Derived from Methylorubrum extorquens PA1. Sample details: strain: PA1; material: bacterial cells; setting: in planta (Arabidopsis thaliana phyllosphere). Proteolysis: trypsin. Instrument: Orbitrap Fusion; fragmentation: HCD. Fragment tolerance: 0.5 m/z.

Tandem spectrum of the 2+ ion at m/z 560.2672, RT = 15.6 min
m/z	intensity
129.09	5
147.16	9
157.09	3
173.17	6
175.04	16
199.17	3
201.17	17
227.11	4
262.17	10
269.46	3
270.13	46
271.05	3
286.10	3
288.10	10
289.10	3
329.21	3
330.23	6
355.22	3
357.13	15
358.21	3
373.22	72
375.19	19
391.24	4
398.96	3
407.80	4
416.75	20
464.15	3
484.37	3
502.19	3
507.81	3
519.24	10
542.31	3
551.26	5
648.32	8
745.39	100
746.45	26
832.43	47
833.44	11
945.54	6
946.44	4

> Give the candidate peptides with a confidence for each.
SSLSPEQESR, 99%

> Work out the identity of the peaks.
mz,ion
147.16,a2
175.04,b2 or y1
262.17,y2
270.13,b3-18
288.10,b3
357.13,b4-18
373.22,y6^2 or y3-18
375.19,b4
391.24,y3
416.75,y7^2
502.19,y4-17
507.81,y9-18^2
519.24,y4
551.26,precursor-18^2
648.32,y5
745.39,y6
746.45,y6 isotope
832.43,y7
833.44,y7 isotope

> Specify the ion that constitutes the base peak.
m/z 745.39 is labelled y6, which refers to the last 6 residues (PEQESR), charge 1+.

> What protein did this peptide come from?
Membrane protein of uknown function UCP014873 (TK0001_4944, A0A2N9AW09), residues 159 to 168; it is shared, with other genes numbering 2.

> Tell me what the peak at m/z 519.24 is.
The ion observed at m/z 519.24 is y4. It represents the last 4 residues (QESR), charge 1+.

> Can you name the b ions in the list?
b3 and b4.